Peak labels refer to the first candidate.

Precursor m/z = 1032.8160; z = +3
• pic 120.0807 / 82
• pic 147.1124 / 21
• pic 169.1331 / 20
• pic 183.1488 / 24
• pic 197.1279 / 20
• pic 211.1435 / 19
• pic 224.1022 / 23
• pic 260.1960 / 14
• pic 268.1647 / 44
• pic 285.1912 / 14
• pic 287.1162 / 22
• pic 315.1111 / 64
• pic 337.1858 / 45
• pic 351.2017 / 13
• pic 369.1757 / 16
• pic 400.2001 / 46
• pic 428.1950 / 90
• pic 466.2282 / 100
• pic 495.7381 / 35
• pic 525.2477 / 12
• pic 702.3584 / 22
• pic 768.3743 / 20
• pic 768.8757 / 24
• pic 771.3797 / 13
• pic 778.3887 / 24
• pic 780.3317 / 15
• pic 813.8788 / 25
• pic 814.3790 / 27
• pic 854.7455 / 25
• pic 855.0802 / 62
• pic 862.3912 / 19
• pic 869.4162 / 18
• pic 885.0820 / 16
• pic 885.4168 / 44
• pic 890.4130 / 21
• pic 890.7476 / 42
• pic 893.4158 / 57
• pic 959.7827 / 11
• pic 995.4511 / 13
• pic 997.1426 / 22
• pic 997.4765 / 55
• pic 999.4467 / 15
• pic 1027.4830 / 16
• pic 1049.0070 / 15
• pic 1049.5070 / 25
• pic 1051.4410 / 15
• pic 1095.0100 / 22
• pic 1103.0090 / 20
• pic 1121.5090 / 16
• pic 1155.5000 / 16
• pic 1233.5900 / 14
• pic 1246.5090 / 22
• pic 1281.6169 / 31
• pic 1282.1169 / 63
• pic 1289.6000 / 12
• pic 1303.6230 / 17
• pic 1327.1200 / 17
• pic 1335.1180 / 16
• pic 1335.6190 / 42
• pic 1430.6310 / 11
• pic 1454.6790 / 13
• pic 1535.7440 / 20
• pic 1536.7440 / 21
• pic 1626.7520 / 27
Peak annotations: 120.0807 is imm F | 147.1124 is y1 | 183.1488 is a2 | 211.1435 is b2 | 260.1960 is y2 | 268.1647 is b3 | 315.1111 is internal-PGC[Carbamidomethyl] | 351.2017 is internal-PPGV | 369.1757 is internal-PGVD | 400.2001 is a4 | 428.1950 is b4 | 466.2282 is internal-PPGVD | 525.2477 is b5 | 702.3584 is y6 | 778.3887 is b8 | 813.8788 is y14^2 | 814.3790 is y14^2 iso1 | 862.3912 is y7 | 893.4158 is b9 | 999.4467 is y8 | 1246.5090 is y10 | 1335.1180 is y24^2 | 1335.6190 is y24^2 iso1 | 1430.6310 is y12 | 1626.7520 is y14
Plausible peptides:
1. LPGC[Carbamidomethyl]PPGVDPM[Oxidation]VSFPVALSC[Carbamidomethyl]HC[Carbamidomethyl]GPC[Carbamidomethyl]QIK	secure, 98%
Modifications: carbamidomethylation on C4, oxidation on M11, carbamidomethylation on C20, carbamidomethylation on C22 and carbamidomethylation on C25 | Calculated mass: 3095.4159 Da | Precursor error: +3.3 ppm | Explained intensity: 48% | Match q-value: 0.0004 | Precursor neutral mass: 3095.426 Da | Order taken from the database: L1-P2, P6-V8, P10-F14, P15-V16, A17-L18, S19-C20, G23-Q26

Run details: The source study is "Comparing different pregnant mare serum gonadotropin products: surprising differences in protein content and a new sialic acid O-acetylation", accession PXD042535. The material is from Equus caballus. Sample conditions: material: pregnant mare serum gonadotropin product; product: company D. The sample was digested using trypsin. Measured on Q Exactive.